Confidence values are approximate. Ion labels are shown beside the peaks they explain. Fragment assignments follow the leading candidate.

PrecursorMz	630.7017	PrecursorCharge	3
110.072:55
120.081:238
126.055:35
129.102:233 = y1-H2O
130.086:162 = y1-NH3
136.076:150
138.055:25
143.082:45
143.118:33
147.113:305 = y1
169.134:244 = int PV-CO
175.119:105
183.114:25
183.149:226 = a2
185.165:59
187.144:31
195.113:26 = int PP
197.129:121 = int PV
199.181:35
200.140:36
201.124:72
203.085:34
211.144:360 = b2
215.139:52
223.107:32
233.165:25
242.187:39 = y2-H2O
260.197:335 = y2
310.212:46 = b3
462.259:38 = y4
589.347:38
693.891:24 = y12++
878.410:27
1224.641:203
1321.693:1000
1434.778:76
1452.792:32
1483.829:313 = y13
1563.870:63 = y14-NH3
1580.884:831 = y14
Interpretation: LPVPPLC(+57.02)IRPSVVSDIK (confidence 90%)
Mods: carbamidomethylation on C7; Molecular formula: C86H148N22O23S; Mass error: +1.3 ppm; Observed mass: 1889.083 Da

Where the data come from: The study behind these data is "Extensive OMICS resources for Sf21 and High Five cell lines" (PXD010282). The study covers Spodoptera frugiperda and Trichoplusia ni. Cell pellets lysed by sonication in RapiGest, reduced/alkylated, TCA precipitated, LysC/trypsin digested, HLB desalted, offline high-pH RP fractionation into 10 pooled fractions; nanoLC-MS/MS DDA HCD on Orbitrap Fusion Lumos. Sample details: strain: Sf21; material: cells; extract: tryptic peptides, high pH reversed-phase prefractionated; method: MaxQuant Andromeda peak list, HCD FTMS. The peptides result from digestion with trypsin. Where isotope peaks gave a fragment's charge, it was converted to its singly charged m/z.